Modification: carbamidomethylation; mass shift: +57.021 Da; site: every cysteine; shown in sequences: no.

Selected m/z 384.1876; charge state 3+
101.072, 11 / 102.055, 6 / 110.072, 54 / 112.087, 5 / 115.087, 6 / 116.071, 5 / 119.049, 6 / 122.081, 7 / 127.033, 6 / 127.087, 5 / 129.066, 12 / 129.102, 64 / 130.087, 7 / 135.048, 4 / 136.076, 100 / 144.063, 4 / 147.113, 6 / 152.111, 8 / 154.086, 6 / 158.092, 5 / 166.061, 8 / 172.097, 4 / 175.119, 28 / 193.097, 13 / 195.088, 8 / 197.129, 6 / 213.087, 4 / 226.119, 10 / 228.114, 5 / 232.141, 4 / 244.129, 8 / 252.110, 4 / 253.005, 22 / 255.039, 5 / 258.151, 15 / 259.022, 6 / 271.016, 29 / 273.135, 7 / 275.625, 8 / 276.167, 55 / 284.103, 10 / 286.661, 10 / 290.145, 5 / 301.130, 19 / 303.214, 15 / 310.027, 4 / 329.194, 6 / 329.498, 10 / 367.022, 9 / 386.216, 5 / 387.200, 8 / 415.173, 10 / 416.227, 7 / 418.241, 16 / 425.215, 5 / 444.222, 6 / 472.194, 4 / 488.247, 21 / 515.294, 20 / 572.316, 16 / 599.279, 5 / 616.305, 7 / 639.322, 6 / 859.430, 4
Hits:
#1 AGYDKQPDTR - 95%
Formula: C48H75N15O18
Precursor mass error: -0.4 ppm
Share of listed intensity explained: 32%
Observed mass: 1149.541 Da
Order taken from the database: A1-G2, D4-K5, P7-D8
Explained peaks: immonium Y = 136.076 | y2+ = 276.167 | y1+ = 175.119 | y4+ = 488.247 | b2+ = 129.066 | a2+ = 101.072 | y5+ = 616.305 | y1-NH3+ = 158.092 | y5-NH3+ = 599.279 | immonium R-NH3 = 112.087 | y7+ = 859.430
Looks chimeric with: YHGGYGPDRK (3+), giving y1+ = 147.113 | b2+ = 301.130 | y2+ = 303.214 | b4+ = 415.173 | y3+ = 418.241 | y4+ = 515.294 | y5+ = 572.316

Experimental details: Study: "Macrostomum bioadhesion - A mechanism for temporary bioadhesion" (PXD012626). Sample from Macrostomum lignano. Conditions of this sample: strain: DV1. Peptides were produced with trypsin as the protease. Fragmentation: HCD; instrument: Q Exactive.